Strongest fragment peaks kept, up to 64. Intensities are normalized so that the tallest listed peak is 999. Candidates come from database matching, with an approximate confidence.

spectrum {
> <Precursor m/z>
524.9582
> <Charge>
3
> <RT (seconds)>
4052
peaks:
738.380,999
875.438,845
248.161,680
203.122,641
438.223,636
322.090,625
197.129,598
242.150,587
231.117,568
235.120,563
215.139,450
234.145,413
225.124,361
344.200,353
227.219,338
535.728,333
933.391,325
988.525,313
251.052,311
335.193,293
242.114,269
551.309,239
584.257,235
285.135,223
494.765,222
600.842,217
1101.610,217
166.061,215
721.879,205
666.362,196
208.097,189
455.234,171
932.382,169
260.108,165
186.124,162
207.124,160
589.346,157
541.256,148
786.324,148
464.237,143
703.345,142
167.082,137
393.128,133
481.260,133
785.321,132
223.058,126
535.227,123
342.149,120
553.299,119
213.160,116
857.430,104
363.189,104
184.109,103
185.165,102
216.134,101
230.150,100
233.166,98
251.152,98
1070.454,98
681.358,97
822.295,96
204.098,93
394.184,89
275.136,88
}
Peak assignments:
216.134 → y2-18
225.124 → b2-17
234.145 → y2
242.150 → b2
335.193 → y3
344.200 → MVL internal
394.184 → HGQA internal
438.223 → y8^2
455.234 → b4-17
494.765 → y9^2
551.309 → y10^2
553.299 → y5
600.842 → y11^2
666.362 → y12^2
681.358 → y6
721.879 → y13-17^2
738.380 → y7
857.430 → y8-18
875.438 → y8
988.525 → y9
1101.610 → y10
Putative peptide: LQMVLLHGQAFTSK
Chance of being right: 99%
PTMs: none
Formula: C71H117N19O19S
Error: +2.2 ppm
Explained intensity: 41%
Cleavages seen: 10 of 13
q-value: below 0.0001
Organism: Danio rerio

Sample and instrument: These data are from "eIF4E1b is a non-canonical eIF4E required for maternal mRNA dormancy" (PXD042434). This one is from Danio rerio. The proteins underwent trypsin digestion. Fragment ions were generated by HCD.